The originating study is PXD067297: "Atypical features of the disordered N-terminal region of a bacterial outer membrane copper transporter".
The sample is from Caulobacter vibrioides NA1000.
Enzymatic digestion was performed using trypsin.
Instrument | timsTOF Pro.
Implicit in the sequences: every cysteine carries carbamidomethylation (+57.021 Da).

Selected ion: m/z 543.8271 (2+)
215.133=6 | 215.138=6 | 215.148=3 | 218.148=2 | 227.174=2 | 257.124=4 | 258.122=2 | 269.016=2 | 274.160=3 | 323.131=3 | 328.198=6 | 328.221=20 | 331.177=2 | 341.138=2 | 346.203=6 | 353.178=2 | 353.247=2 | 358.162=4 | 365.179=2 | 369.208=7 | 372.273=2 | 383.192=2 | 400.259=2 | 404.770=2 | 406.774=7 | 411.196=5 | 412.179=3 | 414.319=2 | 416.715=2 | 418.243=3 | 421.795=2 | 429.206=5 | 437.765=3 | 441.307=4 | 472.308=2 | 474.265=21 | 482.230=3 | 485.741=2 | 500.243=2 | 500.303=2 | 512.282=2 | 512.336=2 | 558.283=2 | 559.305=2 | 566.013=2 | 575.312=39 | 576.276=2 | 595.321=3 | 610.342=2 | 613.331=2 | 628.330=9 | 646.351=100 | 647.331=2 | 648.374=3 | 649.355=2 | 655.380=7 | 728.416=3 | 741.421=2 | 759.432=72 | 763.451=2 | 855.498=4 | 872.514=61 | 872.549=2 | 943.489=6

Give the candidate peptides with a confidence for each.
  TIIIATGAQAK (prob. 99%)

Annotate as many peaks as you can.
215.138 -> b2 | 218.148 -> y2 | 227.174 -> II internal | 257.124 -> GAQ internal | 328.198 -> y3-H2O | 328.221 -> b3 | 346.203 -> y3 | 441.307 -> b4 | 474.265 -> y5 | 512.336 -> b5 | 558.283 -> y6-NH3 | 575.312 -> y6 | 628.330 -> y7-H2O | 646.351 -> y7 | 741.421 -> y8-H2O | 759.432 -> y8 | 855.498 -> y9-NH3 | 872.514 -> y9

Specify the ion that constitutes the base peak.
m/z 646.351 is due to y7, that is, the last 7 residues (ATGAQAK), charge 1+.

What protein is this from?
Thioredoxin reductase (CCNA_02964, A0A0H3CAF0), residues 111 to 121.

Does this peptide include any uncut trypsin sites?
Missed cleavages: none.